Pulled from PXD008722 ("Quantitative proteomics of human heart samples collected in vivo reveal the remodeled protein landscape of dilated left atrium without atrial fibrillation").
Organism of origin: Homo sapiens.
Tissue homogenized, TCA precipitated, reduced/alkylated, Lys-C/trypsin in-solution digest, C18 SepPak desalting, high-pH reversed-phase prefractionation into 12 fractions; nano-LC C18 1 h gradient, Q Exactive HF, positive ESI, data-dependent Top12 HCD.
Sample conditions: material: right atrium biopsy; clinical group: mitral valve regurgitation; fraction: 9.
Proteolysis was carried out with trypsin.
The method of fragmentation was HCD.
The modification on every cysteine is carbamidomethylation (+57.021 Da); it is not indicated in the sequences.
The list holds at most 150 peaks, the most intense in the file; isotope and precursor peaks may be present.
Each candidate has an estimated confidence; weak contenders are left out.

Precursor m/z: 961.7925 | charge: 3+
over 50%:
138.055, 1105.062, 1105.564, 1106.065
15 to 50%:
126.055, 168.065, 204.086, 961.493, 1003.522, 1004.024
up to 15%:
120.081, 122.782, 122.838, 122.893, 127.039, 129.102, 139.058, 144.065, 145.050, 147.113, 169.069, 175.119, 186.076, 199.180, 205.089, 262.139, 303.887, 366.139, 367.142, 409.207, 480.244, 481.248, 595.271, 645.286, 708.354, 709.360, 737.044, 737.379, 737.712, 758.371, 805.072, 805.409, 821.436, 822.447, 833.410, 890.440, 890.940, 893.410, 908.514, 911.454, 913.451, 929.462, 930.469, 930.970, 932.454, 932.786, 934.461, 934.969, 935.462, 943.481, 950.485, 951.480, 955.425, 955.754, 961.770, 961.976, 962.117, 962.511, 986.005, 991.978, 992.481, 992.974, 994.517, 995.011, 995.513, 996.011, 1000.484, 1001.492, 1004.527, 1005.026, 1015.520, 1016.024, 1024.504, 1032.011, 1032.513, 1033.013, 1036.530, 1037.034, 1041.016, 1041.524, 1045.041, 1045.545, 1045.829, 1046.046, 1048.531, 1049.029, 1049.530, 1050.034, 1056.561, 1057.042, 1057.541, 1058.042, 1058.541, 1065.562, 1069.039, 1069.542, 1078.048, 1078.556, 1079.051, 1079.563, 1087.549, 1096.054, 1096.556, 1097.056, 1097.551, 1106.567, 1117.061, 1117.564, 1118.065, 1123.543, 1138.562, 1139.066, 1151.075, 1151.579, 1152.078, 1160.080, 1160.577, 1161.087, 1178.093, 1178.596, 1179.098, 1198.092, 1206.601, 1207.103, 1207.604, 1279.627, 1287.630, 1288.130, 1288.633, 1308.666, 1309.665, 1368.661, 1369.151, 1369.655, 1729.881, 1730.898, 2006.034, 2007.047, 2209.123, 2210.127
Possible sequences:
- LIDNN[+876.3223]KTEKEILDAFDK as its M+1 isotope 0.90
Mods: an N-glycan of composition HexNAc2Hex2Fuc1 on N5
Intensity explained: 65%
Protein match: Prosaposin (PSAP, P07602)
Observed mass: 2882.356 Da (M+1 peak)
Order not fixed by the main ion series: D3-K6, T7-K9
What each peak is: 120.081 Imm-F, 129.102 y1-H2O, 138.055 ox HexNAc fragment, 139.058 ox HexNAc fragment iso1, 144.065 ox HexNAc fragment, 147.113 y1, 168.065 ox HexNAc-2H2O, 169.069 ox HexNAc-2H2O iso1, 186.076 ox HexNAc-H2O, 199.180 a2, 204.086 ox HexNAc, 205.089 ox HexNAc iso1, 262.139 y2, 366.139 ox HexHexNAc, 367.142 ox HexHexNAc iso1, 409.207 y3, 480.244 y4, 481.248 y4 iso1, 595.271 y5, 708.354 y6, 709.360 y6 iso1, 737.044 Y1+++, 737.379 Y1+++ iso1, 737.712 Y1+++ iso2, 821.436 y7, 822.447 y7 iso1, 890.440 y15++, 890.940 y15++ iso1, 950.485 y8, 951.480 y8 iso1, 1003.522 Y0++, 1004.024 Y0++ iso1, 1004.527 Y0++ iso2, 1005.026 Y0++ iso3, 1056.561 b9, 1105.062 Y1++, 1105.564 Y1++ iso1, 1106.065 Y1++ iso2, 1106.567 Y1++ iso3, 1178.093 Y1+Fuc++, 1178.596 Y1+Fuc++ iso1, 1179.098 Y1+Fuc++ iso2, 1206.601 Y2++, 1207.103 Y2++ iso1, 1207.604 Y2++ iso2, 1279.627 Y2+Fuc++, 1287.630 Y3++, 1288.130 Y3++ iso1, 1288.633 Y3++ iso2, 1308.666 y11, 1309.665 y11 iso1, 1368.661 Y4++, 1369.151 Y4++ iso1, 1369.655 Y4++ iso2, 2006.034 Y0, 2007.047 Y0 iso1, 2209.123 Y1, 2210.127 Y1 iso1